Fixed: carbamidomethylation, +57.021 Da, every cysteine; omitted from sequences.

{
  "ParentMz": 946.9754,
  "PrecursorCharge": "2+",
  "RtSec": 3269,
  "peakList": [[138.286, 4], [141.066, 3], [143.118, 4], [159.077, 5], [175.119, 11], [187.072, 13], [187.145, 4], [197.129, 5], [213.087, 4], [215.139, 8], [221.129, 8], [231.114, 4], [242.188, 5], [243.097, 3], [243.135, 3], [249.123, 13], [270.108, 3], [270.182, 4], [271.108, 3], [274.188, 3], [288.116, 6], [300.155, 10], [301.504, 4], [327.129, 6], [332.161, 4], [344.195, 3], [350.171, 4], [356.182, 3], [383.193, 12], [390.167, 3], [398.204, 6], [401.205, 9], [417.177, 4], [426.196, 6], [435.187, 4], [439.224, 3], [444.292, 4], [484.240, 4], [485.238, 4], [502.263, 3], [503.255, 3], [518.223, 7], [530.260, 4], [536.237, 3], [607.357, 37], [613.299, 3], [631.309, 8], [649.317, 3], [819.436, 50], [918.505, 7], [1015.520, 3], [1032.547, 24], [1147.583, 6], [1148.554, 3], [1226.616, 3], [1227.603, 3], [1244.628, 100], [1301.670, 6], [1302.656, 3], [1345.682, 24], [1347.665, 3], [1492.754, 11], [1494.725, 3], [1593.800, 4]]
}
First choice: GELTFTPDNVPDYGIVR, probability 99%
Modified residues: none; Elemental formula: C85H129N21O28; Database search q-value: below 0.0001; Protein's organism: Streptomyces peucetius
Peaks accounted for: 159.077 is a2, 175.119 is y1, 187.072 is b2, 187.145 is internal LT-CO, 197.129 is internal VP, 213.087 is internal PD, 215.139 is internal LT, 221.129 is internal TF-CO, 231.114 is internal TF-H2O, 243.135 is internal EL, 249.123 is internal TF, 270.182 is internal GIV, 274.188 is y2, 300.155 is b3, 327.129 is internal PDN, 332.161 is internal TFT-H2O, 350.171 is internal TFT, 383.193 is b4-H2O, 401.205 is b4, 426.196 is internal PDNV, 444.292 is y4, 530.260 is b5-H2O, 607.357 is y5, 631.309 is b6-H2O, 649.317 is b6, 819.436 is y7, 918.505 is y8, 1015.520 is y9-NH3, 1032.547 is y9, 1147.583 is y10, 1226.616 is y11-H2O, 1227.603 is y11-NH3, 1244.628 is y11, 1345.682 is y12, 1492.754 is y13, 1593.800 is y14

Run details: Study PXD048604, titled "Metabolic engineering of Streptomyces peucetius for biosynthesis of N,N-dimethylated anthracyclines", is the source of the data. The sample derives from Streptomyces peucetius subsp. caesius. Peptides were produced with trypsin as the protease. Acquisition details: instrument Q Exactive HF, fragmentation HCD.